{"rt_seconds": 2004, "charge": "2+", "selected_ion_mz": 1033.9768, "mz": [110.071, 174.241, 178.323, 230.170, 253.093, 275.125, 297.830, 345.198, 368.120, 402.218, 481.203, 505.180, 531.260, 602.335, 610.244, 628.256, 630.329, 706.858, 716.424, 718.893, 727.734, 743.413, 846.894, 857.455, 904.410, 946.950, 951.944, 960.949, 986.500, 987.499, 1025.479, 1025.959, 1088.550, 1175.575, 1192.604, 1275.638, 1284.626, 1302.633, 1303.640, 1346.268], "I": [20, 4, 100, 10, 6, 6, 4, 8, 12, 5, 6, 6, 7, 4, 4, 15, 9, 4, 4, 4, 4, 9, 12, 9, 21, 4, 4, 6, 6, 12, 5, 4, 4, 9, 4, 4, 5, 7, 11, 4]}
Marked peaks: 628.256 (y5), 345.198 (b1), 402.218 (b2), 531.260 (b3), 630.329 (b4), 743.413 (b5), 857.455 (b6), 986.500 (b7), 1302.633 (b10), 610.244 (y5-H2O), 1284.626 (b10-H2O), 951.944 (b15-NH3++), 602.335 (a4), 368.120 (int. HDD), 481.203 (int. HDDL), 505.180 (int. HHDD), 110.071 (imm. H), 230.170 (whole tag), 1303.640 (b10 M+1)
Putative peptide: [+229.1629]-DGQ[+0.9840]VINETSQHHDDLE
How sure: almost certain
Mass error: -0.0 ppm | Intensity explained: 41% | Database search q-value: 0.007 | Source protein: Vimentin (Vim, P20152) | Position in protein: 451-466 | Species: Mus musculus | Neutral mass: 2065.939 Da | Order taken from the database: T8-Q10, H12-E16

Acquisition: The sample was obtained from Mus musculus. Sample details: strain: C57BL/6J; material: quadriceps muscle; extract: TiO2 phosphopeptide enrichment (acetyl-lysine flow-through); sex: female; mixed groups: young, aged, aged + Corylin, pooled reference. Proteolysis was carried out with trypsin. MS instrument: Orbitrap Fusion Lumos.